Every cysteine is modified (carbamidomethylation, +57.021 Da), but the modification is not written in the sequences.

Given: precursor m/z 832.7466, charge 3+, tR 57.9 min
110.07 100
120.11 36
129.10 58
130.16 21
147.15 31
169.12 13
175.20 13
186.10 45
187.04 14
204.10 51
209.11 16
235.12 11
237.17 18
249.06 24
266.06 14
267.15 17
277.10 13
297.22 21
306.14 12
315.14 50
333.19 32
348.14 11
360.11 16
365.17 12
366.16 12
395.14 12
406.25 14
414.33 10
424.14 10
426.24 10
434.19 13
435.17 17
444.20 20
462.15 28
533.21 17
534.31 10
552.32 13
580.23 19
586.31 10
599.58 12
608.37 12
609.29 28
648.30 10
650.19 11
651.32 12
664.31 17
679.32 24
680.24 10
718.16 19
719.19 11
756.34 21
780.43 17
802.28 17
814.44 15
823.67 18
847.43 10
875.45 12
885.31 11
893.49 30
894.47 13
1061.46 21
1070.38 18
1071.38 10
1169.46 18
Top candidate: GKEQHVTIPAHQ[+0.9840]VNAEFFEEGK
ID confidence: probable, 90%
Also possible: GKEQHVTIPAHQVN[+0.9840]AEFFEEGK, unlikely, 5%
Localization is not certain.
Modifications: deamidation on Q12 | Explained intensity: 63% | Neutral mass: 2495.218 Da
Peak labels, taking the likeliest candidate:
110.07 100 Imm-H
120.11 36 Imm-F
129.10 58 y1-18
130.16 21 ?
147.15 31 y1
169.12 13 b2-17
175.20 13 ?
186.10 45 b2
187.04 14 ?
204.10 51 y2
209.11 16 ?
235.12 11 ?
237.17 18 ?
249.06 24 ?
266.06 14 ?
267.15 17 ?
277.10 13 ?
297.22 21 b3-18
306.14 12 ?
315.14 50 b3
333.19 32 y3
348.14 11 ?
360.11 16 ?
365.17 12 ?
366.16 12 ?
395.14 12 ?
406.25 14 ?
414.33 10 ?
424.14 10 ?
426.24 10 ?
434.19 13 ?
435.17 17 ?
444.20 20 y4-18
462.15 28 y4
533.21 17 ?
534.31 10 ?
552.32 13 ?
580.23 19 b5
586.31 10 ?
599.58 12 ?
608.37 12 ?
609.29 28 y5
648.30 10 ?
650.19 11 ?
651.32 12 a6
664.31 17 b12^2
679.32 24 b6
680.24 10 b6 13C
718.16 19 y12^2
719.19 11 ?
756.34 21 y6
780.43 17 b7
802.28 17 y14^2
814.44 15 ?
823.67 18 ?
847.43 10 ?
875.45 12 b8-18
885.31 11 y7
893.49 30 b8
894.47 13 b8 13C
1061.46 21 b10
1070.38 18 y9
1071.38 10 y9 13C
1169.46 18 y10

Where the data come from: Taxon: Salmonella phage SPN3US. Sample conditions: material: cells; medium: M9CA medium with glucose. Protease: trypsin. Spectra from Orbitrap Fusion Lumos. Fragment m/z values are accurate only to about 0.5.